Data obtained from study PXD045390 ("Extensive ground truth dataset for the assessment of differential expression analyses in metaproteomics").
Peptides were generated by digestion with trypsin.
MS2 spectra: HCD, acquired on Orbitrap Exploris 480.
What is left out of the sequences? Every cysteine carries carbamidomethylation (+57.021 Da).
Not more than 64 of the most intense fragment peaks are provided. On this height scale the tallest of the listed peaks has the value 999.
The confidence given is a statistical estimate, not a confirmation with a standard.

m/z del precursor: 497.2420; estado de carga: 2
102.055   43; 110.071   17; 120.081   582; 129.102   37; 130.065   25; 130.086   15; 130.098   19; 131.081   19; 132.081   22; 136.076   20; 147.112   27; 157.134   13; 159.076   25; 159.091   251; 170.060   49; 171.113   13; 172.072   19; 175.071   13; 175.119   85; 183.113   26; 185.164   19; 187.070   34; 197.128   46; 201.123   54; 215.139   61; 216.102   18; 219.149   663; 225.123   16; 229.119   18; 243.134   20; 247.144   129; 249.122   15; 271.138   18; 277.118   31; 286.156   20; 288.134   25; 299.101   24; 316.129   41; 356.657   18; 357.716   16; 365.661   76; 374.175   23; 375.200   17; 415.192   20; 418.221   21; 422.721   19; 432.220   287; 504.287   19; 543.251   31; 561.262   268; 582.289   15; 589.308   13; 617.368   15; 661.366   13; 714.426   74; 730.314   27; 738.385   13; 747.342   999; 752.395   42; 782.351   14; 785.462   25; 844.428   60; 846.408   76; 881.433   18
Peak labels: 175.119 = y1; 375.200 = y3; 432.220 = y4; 561.262 = y5; 747.342 = y6; 374.175 = y6(2+); 846.408 = y7; 247.144 = b2; 415.192 = y4-NH3; 543.251 = y5-H2O; 730.314 = y6-NH3; 365.661 = y6-NH3(2+); 219.149 = a2; 159.076 = internal EG-CO; 187.070 = internal EG; 286.156 = internal VW; 288.134 = internal WE-CO; 316.129 = internal WE; 102.055 = immonium E; 120.081 = immonium F; 159.091 = immonium W
Ranked matches:
#1 FVWEGAER	99%
Theoretical neutral mass: 992.4716 Da; Cleavages seen: 6 of 7; Precursor neutral mass: 992.469 Da